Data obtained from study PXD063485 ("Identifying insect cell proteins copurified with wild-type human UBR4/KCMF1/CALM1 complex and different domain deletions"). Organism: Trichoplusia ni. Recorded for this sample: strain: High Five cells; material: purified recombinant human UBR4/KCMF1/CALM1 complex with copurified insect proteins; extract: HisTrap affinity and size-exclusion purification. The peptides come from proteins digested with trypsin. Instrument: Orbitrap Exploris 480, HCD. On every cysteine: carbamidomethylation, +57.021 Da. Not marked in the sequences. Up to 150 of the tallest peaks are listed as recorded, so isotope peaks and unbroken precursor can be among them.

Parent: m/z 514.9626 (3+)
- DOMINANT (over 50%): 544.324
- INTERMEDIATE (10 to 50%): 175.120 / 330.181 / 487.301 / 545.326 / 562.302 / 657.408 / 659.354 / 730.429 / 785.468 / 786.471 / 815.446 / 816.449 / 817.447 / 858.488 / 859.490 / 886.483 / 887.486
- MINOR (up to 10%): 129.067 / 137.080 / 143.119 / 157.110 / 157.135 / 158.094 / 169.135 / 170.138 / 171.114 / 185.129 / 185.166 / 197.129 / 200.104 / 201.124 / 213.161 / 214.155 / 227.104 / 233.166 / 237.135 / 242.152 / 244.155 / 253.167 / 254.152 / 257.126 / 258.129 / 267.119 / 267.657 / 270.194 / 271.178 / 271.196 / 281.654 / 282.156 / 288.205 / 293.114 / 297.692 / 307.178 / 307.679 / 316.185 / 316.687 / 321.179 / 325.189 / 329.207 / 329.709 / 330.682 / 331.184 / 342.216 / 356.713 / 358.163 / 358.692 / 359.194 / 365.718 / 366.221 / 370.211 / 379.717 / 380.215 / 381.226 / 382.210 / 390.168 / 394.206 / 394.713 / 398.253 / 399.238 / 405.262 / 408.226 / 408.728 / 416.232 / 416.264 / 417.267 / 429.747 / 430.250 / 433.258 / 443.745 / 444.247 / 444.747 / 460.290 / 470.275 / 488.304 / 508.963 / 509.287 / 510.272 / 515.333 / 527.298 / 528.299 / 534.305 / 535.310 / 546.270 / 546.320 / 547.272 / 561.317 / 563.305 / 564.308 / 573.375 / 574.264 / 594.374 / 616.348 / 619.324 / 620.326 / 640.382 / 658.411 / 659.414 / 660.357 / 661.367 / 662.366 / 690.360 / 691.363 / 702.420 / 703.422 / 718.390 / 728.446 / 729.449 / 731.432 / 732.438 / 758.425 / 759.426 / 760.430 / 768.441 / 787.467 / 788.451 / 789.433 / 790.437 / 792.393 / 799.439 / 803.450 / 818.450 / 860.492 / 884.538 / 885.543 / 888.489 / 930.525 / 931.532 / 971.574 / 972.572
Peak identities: 175.12: y1 +R, 288.21: y2 +L, 416.26: y3 +Q, 487.30: y4 +A, 244.16: y4^2, 544.32: y5 +G, 657.41: y6 +L, 329.21: y6^2, 728.45: y7 +A, 785.47: y8 +G, 884.54: y9 +V, 270.19: b2 +LR, 433.26: b3 +Y, 562.30: b4 +E, 281.65: b4^2, 659.35: b5 +P, 330.18: b5^2, 758.43: b6 +V, 379.72: b6^2, 815.45: b7 +G, 408.23: b7^2, 886.48: b8 +A, 443.75: b8^2, 157.11: y1-H2O, 158.09: y1-NH3, 271.18: y2-NH3, 398.25: y3-H2O, 399.24: y3-NH3, 470.28: y4-NH3, 527.30: y5-NH3, 640.38: y6-NH3, 768.44: y8-NH3, 253.17: b2-NH3, 416.23: b3-NH3, 321.18: b5-H2O^2, 405.26: a3, 534.31: a4, 730.43: a6, 858.49: a8, 508.96: p-H2O^3, 509.29: p-NH3^3, 129.07: internal-GA, 143.12: internal-LG-CO, 157.14: internal-AL-CO, 169.14: internal-PV-CO, 171.11: internal-LG, 185.13: internal-AL, 197.13: internal-PV, 200.10: internal-AQ, 214.16: internal-QL-CO, 227.10: internal-EP, 242.15: internal-QL, 254.15: internal-PVG, 257.13: internal-GAQ, 293.11: internal-YE, 325.19: internal-PVGA, 370.21: internal-LGAQ, 390.17: internal-YEP, 546.27: internal-RYEP, 170.14: internal-PV-CO+i, 258.13: internal-GAQ+i, 271.20: b2+i, 329.71: y6^2+i, 330.68: b5^2+i, 331.18: b5^2+2i, 380.22: b6^2+i, 408.73: b7^2+i, 417.27: y3+i, 444.25: b8^2+i, 444.75: b8^2+2i, 488.30: y4+i, 528.30: y5-NH3+i, 535.31: a4+i, 545.33: y5+i, 547.27: internal-RYEP+i, 563.31: b4+i, 564.31: b4+2i, 658.41: y6+i, 659.41: y6+2i, 660.36: b5+i, 729.45: y7+i, 731.43: a6+i, 732.44: a6+2i, 759.43: b6+i, 760.43: b6+2i, 786.47: y8+i, 787.47: y8+2i, 816.45: b7+i, 859.49: a8+i, 860.49: a8+2i, 885.54: y9+i, 887.49: b8+i, 888.49: b8+2i
Shortlist:
1. LRYEPVGALGAQLR - near certain
Molecular formula: C69H115N21O19 | Monoisotopic mass: 1541.8678 Da | Bond coverage: 12 of 13